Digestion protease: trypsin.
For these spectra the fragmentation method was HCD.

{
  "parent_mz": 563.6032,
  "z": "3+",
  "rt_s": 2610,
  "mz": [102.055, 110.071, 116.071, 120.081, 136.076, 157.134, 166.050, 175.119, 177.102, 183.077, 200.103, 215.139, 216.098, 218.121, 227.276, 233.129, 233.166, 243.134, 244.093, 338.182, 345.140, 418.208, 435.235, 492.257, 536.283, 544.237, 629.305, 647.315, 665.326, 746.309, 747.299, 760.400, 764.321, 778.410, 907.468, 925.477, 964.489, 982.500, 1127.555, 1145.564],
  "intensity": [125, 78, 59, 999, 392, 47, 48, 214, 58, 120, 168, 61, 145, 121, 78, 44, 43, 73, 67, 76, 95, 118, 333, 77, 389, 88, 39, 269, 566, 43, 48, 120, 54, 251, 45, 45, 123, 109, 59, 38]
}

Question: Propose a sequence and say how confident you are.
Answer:
- AQTNEYGFLETPYR (almost certain, 99%)

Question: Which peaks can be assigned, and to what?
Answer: 175.119 (y1); 338.182 (y2); 435.235 (y3); 218.121 (y3²⁺); 536.283 (y4); 665.326 (y5); 778.410 (y6); 925.477 (y7); 982.500 (y8); 1145.564 (y9); 200.103 (b2); 544.237 (b5); 764.321 (b7); 418.208 (y3-NH3); 647.315 (y5-H2O); 760.400 (y6-H2O); 907.468 (y7-H2O); 964.489 (y8-H2O); 1127.555 (y9-H2O); 183.077 (b2-NH3); 746.309 (b7-H2O); 747.299 (b7-NH3); 215.139 (internal LE-CO); 216.098 (internal TN); 243.134 (internal LE); 244.093 (internal NE); 345.140 (internal TNE); 102.055 (imm(E)); 120.081 (imm(F)); 136.076 (imm(Y))